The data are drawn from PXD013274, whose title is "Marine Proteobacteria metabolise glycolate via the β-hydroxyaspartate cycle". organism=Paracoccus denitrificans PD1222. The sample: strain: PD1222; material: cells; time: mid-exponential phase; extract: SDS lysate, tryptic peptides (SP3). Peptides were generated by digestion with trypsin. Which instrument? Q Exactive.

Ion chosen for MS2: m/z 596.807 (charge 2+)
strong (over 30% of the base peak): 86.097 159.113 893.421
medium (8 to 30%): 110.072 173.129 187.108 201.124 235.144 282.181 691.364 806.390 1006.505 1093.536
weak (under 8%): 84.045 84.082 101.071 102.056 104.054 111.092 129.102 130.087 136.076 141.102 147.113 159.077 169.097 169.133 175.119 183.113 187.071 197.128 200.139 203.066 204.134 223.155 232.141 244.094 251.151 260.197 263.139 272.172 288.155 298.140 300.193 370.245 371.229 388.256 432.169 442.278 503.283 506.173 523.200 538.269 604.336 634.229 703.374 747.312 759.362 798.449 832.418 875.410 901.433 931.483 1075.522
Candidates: {"VSLSDSTDQLK": "secure, 99%"}
Modifications: none; Calculated monoisotopic mass: 1191.5983 Da; Intensity explained: 80%; Protein match: Transketolase (Pden_1275, A1B1I6); Position in protein: 200-210; Organism: Paracoccus denitrificans
Explained peaks: 84.05 imm. Q-NH3, 84.08 imm. K-NH3, 86.10 imm. L/I, 101.07 imm. Q, 129.10 y1-H2O, 130.09 y1-NH3, 147.11 y1, 159.11 a2, 169.10 b2-H2O, 173.13 internal-SL-CO, 183.11 internal-SL-H2O, 187.11 b2, 201.12 internal-SL, 203.07 internal-SD, 244.09 internal-DQ, 260.20 y2, 282.18 b3-H2O, 288.16 internal-SLS, 300.19 b3, 370.25 y3-H2O, 371.23 y3-NH3, 388.26 y3, 503.28 y4, 538.27 y10-H2O++, 604.34 y5, 691.36 y6, 806.39 y7, 875.41 y8-H2O, 893.42 y8, 1006.51 y9, 1075.52 y10-H2O, 1093.54 y10